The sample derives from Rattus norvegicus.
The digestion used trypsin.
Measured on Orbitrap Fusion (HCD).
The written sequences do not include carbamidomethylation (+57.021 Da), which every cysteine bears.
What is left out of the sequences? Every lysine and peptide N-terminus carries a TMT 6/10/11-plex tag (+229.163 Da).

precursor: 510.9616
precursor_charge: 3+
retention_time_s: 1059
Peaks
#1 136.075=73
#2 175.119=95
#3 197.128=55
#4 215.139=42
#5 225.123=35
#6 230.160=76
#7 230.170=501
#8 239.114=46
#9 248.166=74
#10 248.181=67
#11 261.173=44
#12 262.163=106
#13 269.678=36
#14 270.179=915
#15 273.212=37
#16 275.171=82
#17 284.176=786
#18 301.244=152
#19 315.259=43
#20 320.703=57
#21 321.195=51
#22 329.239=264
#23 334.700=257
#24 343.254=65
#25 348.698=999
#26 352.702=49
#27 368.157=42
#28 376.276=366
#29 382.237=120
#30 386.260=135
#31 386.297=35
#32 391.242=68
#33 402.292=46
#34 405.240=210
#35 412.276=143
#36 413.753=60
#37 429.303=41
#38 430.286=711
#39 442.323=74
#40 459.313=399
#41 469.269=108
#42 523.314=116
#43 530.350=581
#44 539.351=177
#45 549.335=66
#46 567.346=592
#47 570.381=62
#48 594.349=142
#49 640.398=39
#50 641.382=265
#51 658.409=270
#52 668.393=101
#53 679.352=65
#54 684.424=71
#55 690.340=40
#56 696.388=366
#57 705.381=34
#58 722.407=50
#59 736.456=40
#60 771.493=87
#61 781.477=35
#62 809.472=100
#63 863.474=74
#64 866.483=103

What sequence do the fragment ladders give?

Precursor record: m/z 510.9616 | charge 3+ | neutral mass 1529.863 Da.

From a start of water plus a proton (19.018), the y ions read from the C-terminal end:
y1 376.276: +357.258 = K(+229.16)
y2 523.314: +147.038 = M(+15.99)
y3 594.349: +71.035 = A
y4 722.407: +128.058 = Q
Last y -> MH+ (whole peptide): 808.46 = an unresolved gap

b series from the N-terminal end, starting value H+ (1.007):
b1 329.239: +328.232 = V with the terminal +229.16
b2 430.286: +101.047 = T
b3 567.346: +137.060 = H
b4 696.388: +129.042 = E
b5 809.472: +113.084 = L/I

Matched peptide: VTHELQAM[+15.9949]K. Calculated mass: 1529.864 Da. Note that the steps do not separate L from I.

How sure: 99%
What each peak is: 348.698 = b_4^2, 284.176 = b_3^2, 430.286 = b_2, 567.346 = b_3, 530.350 = y_3-CH4SO, 230.170 = whole tag, 459.313 = y_2-CH4SO, 696.388 = b_4, 376.276 = y_1, 658.409 = y_4-CH4SO, 329.239 = b_1, 405.240 = b_5^2, 539.351 = a_3, 301.244 = a_1, 412.276 = b_2-H2O, 594.349 = y_3, 523.314 = y_2, 469.269 = b_6^2, 262.163 = y_2^2, 668.393 = a_4, 809.472 = b_5, 771.493 = y_5-CH4SO, 275.171 = b_3-H2O^2, 230.160 = y_2-CH4SO^2, 549.335 = b_3-H2O, 722.407 = y_4, 239.114 = int. TH, 402.292 = a_2, 368.157 = int. THE, 781.477 = a_5, 705.381 = y_4-NH3